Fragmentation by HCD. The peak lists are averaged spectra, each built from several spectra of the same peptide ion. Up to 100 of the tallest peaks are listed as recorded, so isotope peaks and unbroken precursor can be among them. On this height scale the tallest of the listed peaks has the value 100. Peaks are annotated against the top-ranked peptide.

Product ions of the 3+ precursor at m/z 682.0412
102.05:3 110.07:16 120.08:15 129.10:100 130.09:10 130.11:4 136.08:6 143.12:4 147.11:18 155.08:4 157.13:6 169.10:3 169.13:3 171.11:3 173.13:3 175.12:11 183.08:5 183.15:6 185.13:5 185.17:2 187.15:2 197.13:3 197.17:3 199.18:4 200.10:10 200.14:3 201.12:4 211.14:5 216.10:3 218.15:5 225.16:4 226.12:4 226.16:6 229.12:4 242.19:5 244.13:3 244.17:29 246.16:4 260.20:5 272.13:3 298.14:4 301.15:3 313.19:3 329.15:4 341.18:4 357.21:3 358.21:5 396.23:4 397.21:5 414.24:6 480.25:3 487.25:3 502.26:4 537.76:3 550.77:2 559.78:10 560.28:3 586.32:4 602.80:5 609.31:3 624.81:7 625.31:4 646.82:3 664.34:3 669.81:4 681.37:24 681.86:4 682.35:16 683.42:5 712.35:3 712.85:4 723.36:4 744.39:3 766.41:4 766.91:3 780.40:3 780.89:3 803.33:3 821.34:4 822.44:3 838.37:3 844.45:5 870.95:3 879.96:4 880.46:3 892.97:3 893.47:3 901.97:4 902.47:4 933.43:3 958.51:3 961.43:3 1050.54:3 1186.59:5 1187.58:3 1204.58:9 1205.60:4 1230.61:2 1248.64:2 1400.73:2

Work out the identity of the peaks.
[(147.11, "y_1 +K"), (244.17, "y_2 +P"), (358.21, "y_3 +N"), (487.25, "y_4 +E"), (244.13, "y_4²⁺"), (586.32, "y_5 +V"), (838.37, "y_7 +D(k)V"), (1050.54, "y_9 +VL"), (1248.64, "y_11 +PT"), (624.81, "y_11²⁺"), (766.41, "y_14²⁺ +GLL"), (844.45, "y_16²⁺ +GV"), (901.97, "y_17²⁺ +D"), (242.19, "b_2 +LK"), (357.21, "b_3 +D"), (414.24, "b_4 +G"), (129.10, "y_1-H2O"), (130.09, "y_1-NH3"), (226.16, "y_2-H2O"), (341.18, "y_3-NH3"), (821.34, "y_7-NH3"), (933.43, "y_8-H2O"), (1230.61, "y_11-H2O"), (892.97, "y_17-H2O²⁺"), (225.16, "b_2-NH3"), (396.23, "b_4-H2O"), (397.21, "b_4-NH3"), (272.13, "DGV internal"), (301.15, "KDG internal"), (329.15, "DGVG internal"), (102.05, "imm E"), (130.11, "y_1-H2O M+1"), (625.31, "y_11²⁺ M+1"), (766.91, "y_14²⁺ M+1"), (893.47, "y_17-H2O²⁺ M+1"), (902.47, "y_17²⁺ M+1")]

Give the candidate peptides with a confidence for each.
LKDGVGLLPTVLDVVENPK and a potassium ion in place of a proton (+37.956 Da), position not fixed by the fragments
Match confidence: 99%
Close rivals: none

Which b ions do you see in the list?
b2, b3 and b4.

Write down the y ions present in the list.
y1, y2, y3, y4, y5, y7, y9, y11, y14, y16 and y17.

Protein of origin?
D-methionine-binding lipoprotein MetQ (metQ, P28635), residues 157 to 175.